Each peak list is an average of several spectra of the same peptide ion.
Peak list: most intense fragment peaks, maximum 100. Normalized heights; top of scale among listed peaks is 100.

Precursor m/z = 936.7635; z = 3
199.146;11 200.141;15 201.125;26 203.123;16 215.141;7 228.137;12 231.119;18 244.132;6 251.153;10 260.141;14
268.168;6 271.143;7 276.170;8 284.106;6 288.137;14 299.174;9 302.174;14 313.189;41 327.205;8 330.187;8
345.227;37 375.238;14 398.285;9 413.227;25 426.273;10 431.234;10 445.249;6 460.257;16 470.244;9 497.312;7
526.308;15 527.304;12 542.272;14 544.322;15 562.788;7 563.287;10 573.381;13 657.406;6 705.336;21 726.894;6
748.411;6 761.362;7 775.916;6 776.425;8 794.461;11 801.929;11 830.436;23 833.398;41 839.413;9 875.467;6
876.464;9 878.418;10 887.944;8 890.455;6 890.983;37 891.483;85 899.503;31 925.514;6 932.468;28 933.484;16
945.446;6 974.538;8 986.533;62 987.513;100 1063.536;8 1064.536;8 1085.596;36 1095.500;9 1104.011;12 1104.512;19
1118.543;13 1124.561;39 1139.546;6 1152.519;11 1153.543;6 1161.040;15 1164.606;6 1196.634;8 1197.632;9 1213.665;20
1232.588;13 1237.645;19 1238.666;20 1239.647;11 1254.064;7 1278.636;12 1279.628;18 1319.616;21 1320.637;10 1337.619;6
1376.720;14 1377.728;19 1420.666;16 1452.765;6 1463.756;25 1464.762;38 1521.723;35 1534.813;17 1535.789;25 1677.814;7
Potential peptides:
* SLTWNGGWDNGVTTSNWVQYEHTR | firm
Elemental formula: C124H174N36O40; Calculated monoisotopic mass: 2807.2688 Da; Bond coverage: 16 of 23
Peak identities: b2 (201.125); internal-NGV (271.143); y2 (276.170); b3 (302.174); y3 (413.227); b4-H2O (470.244); y4 (542.272); y5 (705.336); y12^2 (761.362); y6 (833.398); y14^2 (839.413); y7 (932.468); y7 13C (933.484); y16-NH3^2 (945.446); y19-NH3^2 (1095.500); y19^2 (1104.011); y19^2 13C (1104.512); y8 (1118.543); y20-NH3^2 (1152.519); y20^2 (1161.040); y9 (1232.588); y21^2 (1254.064); y10 (1319.616); y10 13C (1320.637); y11 (1420.666); y12 (1521.723); y14 (1677.814)

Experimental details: The biological material was derived from Escherichia coli. Method used for fragmentation: HCD.